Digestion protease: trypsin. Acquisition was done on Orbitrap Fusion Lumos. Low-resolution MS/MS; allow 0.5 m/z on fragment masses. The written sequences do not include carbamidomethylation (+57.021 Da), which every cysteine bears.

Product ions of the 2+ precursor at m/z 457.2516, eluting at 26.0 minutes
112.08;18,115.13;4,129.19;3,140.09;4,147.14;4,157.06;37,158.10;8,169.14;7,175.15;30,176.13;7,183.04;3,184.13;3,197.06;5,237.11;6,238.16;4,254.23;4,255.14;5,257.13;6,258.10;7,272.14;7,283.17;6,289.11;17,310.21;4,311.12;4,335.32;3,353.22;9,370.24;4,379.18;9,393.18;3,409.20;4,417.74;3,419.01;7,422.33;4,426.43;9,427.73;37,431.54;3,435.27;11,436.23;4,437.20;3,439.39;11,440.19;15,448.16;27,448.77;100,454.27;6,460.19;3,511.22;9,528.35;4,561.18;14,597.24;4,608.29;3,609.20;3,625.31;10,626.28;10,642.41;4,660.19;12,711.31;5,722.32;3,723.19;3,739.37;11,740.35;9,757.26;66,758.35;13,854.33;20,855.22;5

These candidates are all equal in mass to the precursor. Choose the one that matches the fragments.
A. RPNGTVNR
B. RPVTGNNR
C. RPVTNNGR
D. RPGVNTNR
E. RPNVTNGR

It's B: RPVTGNNR.

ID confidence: 99%
Peak labels: y1 at 175.15, y2 at 289.11, y4 at 460.19, y5 at 561.18, y6 at 660.19, y7 at 757.26, y7^2 at 379.18, b2 at 254.23, b3 at 353.22, b4 at 454.27, b5 at 511.22, b6 at 625.31, b7 at 739.37, y1-18 at 157.06, b2-17 at 237.11, b3-18 at 335.32, b6-17 at 608.29, b7-17 at 722.32, a7 at 711.31, precursor-18^2 at 448.16, y7 iso1 at 758.35